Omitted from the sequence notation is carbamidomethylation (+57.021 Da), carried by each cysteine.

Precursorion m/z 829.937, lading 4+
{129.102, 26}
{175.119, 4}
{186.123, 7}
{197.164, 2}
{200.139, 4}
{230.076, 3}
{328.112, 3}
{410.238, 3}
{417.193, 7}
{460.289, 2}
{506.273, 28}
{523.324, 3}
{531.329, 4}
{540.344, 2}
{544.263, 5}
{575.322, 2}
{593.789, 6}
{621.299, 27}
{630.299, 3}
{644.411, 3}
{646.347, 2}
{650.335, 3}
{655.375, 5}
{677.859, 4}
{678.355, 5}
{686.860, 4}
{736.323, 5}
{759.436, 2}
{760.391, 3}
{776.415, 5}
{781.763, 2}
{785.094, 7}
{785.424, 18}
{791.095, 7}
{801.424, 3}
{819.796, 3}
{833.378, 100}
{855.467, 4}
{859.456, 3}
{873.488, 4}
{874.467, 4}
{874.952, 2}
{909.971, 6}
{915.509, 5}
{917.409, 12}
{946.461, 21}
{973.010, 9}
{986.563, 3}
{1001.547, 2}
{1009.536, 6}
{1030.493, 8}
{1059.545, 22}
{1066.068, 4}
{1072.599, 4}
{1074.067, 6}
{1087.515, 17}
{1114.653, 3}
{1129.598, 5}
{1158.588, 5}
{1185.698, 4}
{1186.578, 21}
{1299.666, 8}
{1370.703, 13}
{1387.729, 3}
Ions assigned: 175.119 -> y1 +R | 506.273 -> y4 +VMT | 621.299 -> y5 +D | 736.323 -> y6 +D | 833.378 -> y7 +P | 417.193 -> y7(2+) | 946.461 -> y8 +I | 1059.545 -> y9 +L | 686.860 -> y12(2+) +QGK | 909.971 -> y16(2+) | 1009.536 -> y18(2+) +AK | 1066.068 -> y19(2+) +L | 230.076 -> b2 +DN | 630.299 -> b5 +MLR | 917.409 -> b8 +GTE | 1030.493 -> b9 +I | 1087.515 -> b10 +G | 544.263 -> b10(2+) | 1186.578 -> b11 +V | 593.789 -> b11(2+) | 1299.666 -> b12 +L | 650.335 -> b12(2+) | 1370.703 -> b13 +A | 785.424 -> b15(2+) +KA | 973.010 -> b18(2+) +FID | 1129.598 -> b21(2+) +QGK | 791.095 -> b22(3+) +L | 677.859 -> y12-H2O(2+) | 678.355 -> y12-NH3(2+) | 776.415 -> b15-H2O(2+) | 1158.588 -> a11 | 186.123 -> internal-GK | 200.139 -> internal-AK | 328.112 -> internal-PDD | 460.289 -> internal-KAFI
Hits:
1. DNMLRGTEIGVLAKAFIDQGKLIPDDVMTR (99%)
Elemental formula: C144H242N40O45S2; Bonds covered: 18 of 29; Protein: GTP:AMP phosphotransferase AK3, mitochondrial (AK3, Q9UIJ7); Protein's organism: Homo sapiens; Observed mass: 3315.719 Da

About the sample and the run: The sample was sourced from Homo sapiens. Peptides were produced with trypsin as the protease. How were the ions fragmented? By HCD.